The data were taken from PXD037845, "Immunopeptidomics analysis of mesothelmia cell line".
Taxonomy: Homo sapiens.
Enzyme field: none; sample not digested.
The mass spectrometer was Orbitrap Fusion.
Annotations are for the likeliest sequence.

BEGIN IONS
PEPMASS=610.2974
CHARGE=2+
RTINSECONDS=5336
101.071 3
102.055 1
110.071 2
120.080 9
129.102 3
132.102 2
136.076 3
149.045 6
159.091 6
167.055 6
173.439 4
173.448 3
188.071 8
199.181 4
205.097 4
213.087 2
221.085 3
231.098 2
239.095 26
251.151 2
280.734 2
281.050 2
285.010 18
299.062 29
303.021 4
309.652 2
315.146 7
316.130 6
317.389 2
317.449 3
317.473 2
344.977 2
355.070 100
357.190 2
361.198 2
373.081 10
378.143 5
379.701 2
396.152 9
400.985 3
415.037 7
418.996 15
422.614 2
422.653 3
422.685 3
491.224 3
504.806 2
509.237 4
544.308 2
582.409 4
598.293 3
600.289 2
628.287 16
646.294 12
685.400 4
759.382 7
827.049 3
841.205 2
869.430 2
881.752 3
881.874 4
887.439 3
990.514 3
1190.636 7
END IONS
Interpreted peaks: 205.10 = y1 +W; 396.15 = b3 +EEH; 509.24 = b4 +I; 646.29 = b5 +H; 759.38 = b6 +I; 887.44 = b7 +Q; 315.15 = y2-18; 316.13 = y2-17; 378.14 = b3-18; 491.22 = b4-18; 628.29 = b5-18; 869.43 = b7-18; 102.06 = a1; 231.10 = a2; 101.07 = immonium Q; 110.07 = immonium H; 159.09 = immonium W
Putative peptide: EEHIHIQQW
Probability: 99%
Monoisotopic mass: 1218.5782 Da
Mass error: +1.7 ppm
Protein: PDZ domain-containing protein 8 (PDZD8, Q8NEN9)
Taxon: Homo sapiens
Neutral mass: 1218.580 Da
Order not shown by the fragments: E1-H3